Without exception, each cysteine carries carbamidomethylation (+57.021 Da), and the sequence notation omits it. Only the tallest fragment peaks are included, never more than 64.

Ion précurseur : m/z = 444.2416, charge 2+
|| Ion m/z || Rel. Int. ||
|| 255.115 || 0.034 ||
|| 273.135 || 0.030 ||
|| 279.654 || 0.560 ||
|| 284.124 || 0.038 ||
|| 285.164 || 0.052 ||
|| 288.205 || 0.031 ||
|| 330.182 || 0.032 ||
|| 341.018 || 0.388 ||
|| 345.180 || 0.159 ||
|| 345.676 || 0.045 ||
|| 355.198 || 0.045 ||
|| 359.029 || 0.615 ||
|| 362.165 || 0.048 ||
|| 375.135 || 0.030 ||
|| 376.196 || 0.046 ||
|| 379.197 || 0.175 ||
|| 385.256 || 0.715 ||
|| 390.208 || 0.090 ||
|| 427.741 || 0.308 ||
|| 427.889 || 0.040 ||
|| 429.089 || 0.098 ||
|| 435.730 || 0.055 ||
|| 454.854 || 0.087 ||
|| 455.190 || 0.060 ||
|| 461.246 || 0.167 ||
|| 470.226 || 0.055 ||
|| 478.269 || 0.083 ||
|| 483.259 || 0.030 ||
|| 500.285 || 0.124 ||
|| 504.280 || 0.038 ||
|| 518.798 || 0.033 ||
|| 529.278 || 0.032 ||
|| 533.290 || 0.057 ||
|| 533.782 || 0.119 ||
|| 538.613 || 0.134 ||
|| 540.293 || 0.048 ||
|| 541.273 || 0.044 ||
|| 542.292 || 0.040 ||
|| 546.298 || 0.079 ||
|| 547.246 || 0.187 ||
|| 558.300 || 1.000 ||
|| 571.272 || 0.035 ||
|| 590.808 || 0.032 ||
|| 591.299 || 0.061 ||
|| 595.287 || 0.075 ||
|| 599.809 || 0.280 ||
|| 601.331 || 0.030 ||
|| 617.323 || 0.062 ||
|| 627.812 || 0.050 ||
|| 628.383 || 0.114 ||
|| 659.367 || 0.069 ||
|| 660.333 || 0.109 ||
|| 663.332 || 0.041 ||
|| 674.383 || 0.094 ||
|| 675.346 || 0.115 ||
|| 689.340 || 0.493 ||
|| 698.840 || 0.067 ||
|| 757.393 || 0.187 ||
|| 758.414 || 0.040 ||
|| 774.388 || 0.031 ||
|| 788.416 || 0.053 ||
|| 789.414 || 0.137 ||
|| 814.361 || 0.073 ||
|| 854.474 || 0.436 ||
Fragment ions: 279.654 = y6 2+, 330.182 = b3, 345.180 = y7 2+, 390.208 = y4, 435.730 = p-NH3 2+, 461.246 = y5, 540.293 = y6-H2O, 541.273 = y6-NH3, 558.300 = y6, 689.340 = y7, 788.416 = y8
Putative peptide: VVMPAGSAR - 99%
Mods: none | Chemical formula: C37H66N12O11S | Theoretical neutral mass: 886.4695 Da | Bonds covered: 5 of 8 | Measured neutral mass: 886.469 Da | Order not shown by the fragments: G6-R9
Another precursor seems to contribute: MDQTPEKDPLR/3 at m/z 443.89, with 288.205 = y2, 375.135 = b3, 385.256 = y3, 500.285 = y4, 854.474 = y7

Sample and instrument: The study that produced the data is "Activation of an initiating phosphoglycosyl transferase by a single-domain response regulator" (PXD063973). The biological source of the sample is Myxococcus xanthus DK 1622. Recorded for this sample: strain: DK1622 background; material: cells. Proteolytic enzyme: trypsin. Acquired on Orbitrap Exploris 480 with HCD.